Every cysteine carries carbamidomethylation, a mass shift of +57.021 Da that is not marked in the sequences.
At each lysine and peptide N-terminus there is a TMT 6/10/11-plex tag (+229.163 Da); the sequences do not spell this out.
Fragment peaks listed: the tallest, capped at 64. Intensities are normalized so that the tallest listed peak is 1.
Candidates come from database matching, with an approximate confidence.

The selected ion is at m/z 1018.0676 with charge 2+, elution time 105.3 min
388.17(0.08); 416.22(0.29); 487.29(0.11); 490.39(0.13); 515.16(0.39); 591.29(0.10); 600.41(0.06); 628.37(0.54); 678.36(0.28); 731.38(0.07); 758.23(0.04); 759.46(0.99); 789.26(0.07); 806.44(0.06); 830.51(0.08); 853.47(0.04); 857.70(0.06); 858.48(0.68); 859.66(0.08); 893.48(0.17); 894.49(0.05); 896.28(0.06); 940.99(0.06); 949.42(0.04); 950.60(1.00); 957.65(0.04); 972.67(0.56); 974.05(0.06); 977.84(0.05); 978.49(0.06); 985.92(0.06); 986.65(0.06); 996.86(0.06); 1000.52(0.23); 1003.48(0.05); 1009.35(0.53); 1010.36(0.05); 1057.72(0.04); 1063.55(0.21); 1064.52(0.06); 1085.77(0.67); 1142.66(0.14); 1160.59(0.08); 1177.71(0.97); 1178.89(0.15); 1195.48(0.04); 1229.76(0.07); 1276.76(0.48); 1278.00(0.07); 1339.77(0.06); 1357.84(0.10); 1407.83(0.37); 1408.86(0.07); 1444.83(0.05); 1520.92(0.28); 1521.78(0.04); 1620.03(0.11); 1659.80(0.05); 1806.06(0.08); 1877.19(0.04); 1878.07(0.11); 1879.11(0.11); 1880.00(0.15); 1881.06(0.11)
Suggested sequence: GEVLMVNIGSQSTGGK (99%)
Mods: only the fixed ones
Precursor error: +1.0 ppm
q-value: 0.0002
Species: Paratrimastix pyriformis
Explained peaks: 490.39: y3, 591.29: y4, 678.36: y5, 806.44: y6, 893.48: y7, 950.60: y8, 1063.55: y9, 1177.71: y10, 1276.76: y11, 1407.83: y12, 1520.92: y13, 1620.03: y14, 416.22: b2, 515.16: b3, 628.37: b4, 759.46: b5, 858.48: b6, 972.67: b7, 1085.77: b8, 1142.66: b9, 1229.76: b10, 1357.84: b11, 1444.83: b12, 1659.80: b15, 1160.59: y10-NH3, 1339.77: b11-H2O, 388.17: a2, 487.29: a3, 600.41: a4, 731.38: a5, 830.51: a6, 1057.72: a8, 1009.35: p-H2O++, 859.66: b6 M+1, 894.49: y7 M+1, 1064.52: y9 M+1, 1178.89: y10 M+1, 1408.86: y12 M+1, 1521.78: y13 M+1

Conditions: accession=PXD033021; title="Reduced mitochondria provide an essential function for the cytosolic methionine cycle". The biological source of the sample is Paratrimastix pyriformis. The proteins underwent trypsin digestion. Instrument and fragmentation method: Orbitrap Fusion, CID. Fragment masses are of low resolution, good to about 0.5 m/z.